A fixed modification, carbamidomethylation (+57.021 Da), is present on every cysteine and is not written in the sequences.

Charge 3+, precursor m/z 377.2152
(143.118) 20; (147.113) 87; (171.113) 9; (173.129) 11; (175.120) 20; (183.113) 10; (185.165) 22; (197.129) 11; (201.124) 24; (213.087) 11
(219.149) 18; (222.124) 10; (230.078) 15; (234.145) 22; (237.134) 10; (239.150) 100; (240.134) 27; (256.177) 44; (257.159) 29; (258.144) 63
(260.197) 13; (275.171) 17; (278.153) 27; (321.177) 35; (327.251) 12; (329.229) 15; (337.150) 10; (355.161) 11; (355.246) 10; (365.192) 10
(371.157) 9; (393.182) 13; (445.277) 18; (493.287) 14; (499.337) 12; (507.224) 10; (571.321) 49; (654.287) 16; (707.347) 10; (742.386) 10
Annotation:
- y1, 147.11
- y2, 275.17
- y4, 445.28
- b2, 256.18
- b3, 355.25
- b5, 571.32
- b7, 742.39
- y2-H2O, 257.16
- y2-NH3, 258.14
- b2-NH3, 239.15
- a3, 327.25
- internal GL-CO, 143.12
- internal GL, 171.11
- internal VT-CO, 173.13
- internal VT-H2O, 183.11
- internal VT, 201.12
- internal DN, 230.08
Peptide call: VRVTDNGLQK
Est. probability: 99%
Not ruled out: -
Modifications: none; Chemical formula: C47H84N16O16; Precursor error: -1.2 ppm; Intensity explained: 60%; Bond coverage: 7 of 9; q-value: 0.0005; Protein match: Hexokinase-2 (HK2, A2PYL6); Position in protein: 95-104; Organism: Equus caballus; Order not fixed by the main ion series: V1-R2, T4-D5

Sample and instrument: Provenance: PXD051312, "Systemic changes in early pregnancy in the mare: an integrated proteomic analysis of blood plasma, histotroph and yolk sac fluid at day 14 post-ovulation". Sample species: Equus caballus. Enzyme used for proteolysis: trypsin. Peptides were fragmented with HCD.